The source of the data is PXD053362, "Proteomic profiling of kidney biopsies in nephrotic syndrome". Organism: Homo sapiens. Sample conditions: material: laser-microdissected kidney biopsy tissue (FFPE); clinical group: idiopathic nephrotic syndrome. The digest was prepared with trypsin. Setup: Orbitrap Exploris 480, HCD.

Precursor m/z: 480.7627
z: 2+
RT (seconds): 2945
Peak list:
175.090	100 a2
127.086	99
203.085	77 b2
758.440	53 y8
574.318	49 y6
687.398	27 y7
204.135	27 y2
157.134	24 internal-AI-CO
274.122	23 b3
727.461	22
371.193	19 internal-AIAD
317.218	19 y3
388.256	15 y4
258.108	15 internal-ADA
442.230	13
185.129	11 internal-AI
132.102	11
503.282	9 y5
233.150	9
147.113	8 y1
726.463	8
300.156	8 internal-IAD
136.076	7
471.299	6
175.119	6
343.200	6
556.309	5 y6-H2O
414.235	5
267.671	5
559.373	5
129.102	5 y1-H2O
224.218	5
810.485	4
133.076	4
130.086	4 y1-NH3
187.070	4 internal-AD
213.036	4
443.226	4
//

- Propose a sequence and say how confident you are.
  AMAIADALGK
Assignment confidence: 99%

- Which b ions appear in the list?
  b2 and b3.

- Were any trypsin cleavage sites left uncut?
  Zero missed sites.

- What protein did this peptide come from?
  UDP-glucuronosyltransferase 1A7 (UGT1A7, Q9HAW7), residues 316 to 325 (shared; other genes: 8).

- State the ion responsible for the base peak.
  m/z 175.090: a2, the first 2 residues (AM), charge 1+, minus CO.